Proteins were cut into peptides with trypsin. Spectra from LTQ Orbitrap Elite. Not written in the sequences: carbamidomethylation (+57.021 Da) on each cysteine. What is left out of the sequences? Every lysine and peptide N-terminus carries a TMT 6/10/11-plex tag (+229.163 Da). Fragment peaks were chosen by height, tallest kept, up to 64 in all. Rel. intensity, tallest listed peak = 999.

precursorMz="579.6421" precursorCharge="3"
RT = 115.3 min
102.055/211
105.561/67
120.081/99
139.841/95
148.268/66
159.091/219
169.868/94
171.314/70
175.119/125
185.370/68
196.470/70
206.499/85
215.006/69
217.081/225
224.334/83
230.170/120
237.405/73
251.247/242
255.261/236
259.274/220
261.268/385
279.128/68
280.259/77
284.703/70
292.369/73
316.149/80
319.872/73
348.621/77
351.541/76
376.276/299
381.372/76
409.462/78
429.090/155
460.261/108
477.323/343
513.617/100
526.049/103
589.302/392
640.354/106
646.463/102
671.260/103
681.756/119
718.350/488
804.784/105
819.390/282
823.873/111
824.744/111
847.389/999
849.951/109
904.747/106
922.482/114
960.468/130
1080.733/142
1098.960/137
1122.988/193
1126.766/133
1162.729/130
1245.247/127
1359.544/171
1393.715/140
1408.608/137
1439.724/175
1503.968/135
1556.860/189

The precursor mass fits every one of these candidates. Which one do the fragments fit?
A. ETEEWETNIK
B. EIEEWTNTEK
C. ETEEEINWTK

C, which is ETEEEINWTK. The matched b and y ions number 4 for A, 1 for B and 7 for C.

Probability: 99%
Fragment annotation:
ion	m/z
E immonium	102.055
W immonium	159.091
cleaved tag	230.170
y_1+	376.276
b_2+	460.261
y_2+	477.323
b_3+	589.302
b_4+	718.350
a_5+	819.390
b_5+	847.389
b_6+	960.468